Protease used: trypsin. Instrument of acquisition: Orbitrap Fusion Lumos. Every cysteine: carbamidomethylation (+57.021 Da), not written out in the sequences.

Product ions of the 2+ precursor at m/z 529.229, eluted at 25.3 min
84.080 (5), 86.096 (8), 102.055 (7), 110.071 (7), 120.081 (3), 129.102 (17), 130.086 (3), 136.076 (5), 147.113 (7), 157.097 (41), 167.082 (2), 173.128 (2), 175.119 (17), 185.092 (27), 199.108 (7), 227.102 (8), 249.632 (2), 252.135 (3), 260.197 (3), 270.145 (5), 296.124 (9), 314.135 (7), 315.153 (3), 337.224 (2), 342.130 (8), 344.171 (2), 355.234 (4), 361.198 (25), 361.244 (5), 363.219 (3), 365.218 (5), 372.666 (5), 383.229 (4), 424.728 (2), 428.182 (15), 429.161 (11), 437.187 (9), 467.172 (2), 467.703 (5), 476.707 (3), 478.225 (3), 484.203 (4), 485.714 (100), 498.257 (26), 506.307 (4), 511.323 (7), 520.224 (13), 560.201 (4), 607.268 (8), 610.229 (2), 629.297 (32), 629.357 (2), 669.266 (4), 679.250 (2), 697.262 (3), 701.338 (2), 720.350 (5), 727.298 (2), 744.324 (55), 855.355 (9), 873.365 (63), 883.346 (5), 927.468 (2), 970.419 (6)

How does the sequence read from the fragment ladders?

The precursor at m/z 529.229 with charge 2+ has a neutral mass of 1056.443 Da.

Reading from the C-terminal end, the y series starts at water plus a proton (19.018):
y1 175.119: +156.101 = R
y2 361.198: +186.079 = W
y3 498.257: +137.059 = H
y4 629.297: +131.040 = M
y5 744.324: +115.027 = D
y6 873.365: +129.041 = E
y7 970.419: +97.054 = P
Delta (MH+ - last y): 87.03 = S

b series, reading in from the N-terminus, initial value a proton (1.007):
b2 185.092: +184.085 = maybe P + S; order not shown
b3 314.135: +129.043 = E
b4 429.161: +115.026 = D
b5 560.201: +131.040 = M
b6 697.262: +137.061 = H
b7 883.346: +186.084 = W
From the end of the b ladder to the whole peptide (MH+, less water): 156.09 = R

We match the spectrum to SPEDMHWR, calculated mass 1056.445 Da.

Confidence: 99%
Peak assignments: y7²⁺ 485.714, y6 873.365, y5 744.324, a2 157.097, y4 629.297, b2 185.092, y3 498.257, y2 361.198, y1 175.119, y6-H2O²⁺ 428.182, precursor-H2O²⁺ 520.224, b4 429.161, y6²⁺ 437.187, y6-H2O 855.355, b3-H2O 296.124, int(PED) 342.130, int(PE) 227.102, imm E 102.055, int(PE-CO) 199.108, imm H 110.071, b3 314.135, y7 970.419, b7 883.346, y5²⁺ 372.666, a6 669.266, b5 560.201, b6 697.262, y7-H2O²⁺ 476.707, y4²⁺ 315.153, y5-NH3 727.298, b6-H2O 679.250, int(PEDMH) 610.229, b2-H2O 167.082, y2-NH3 344.171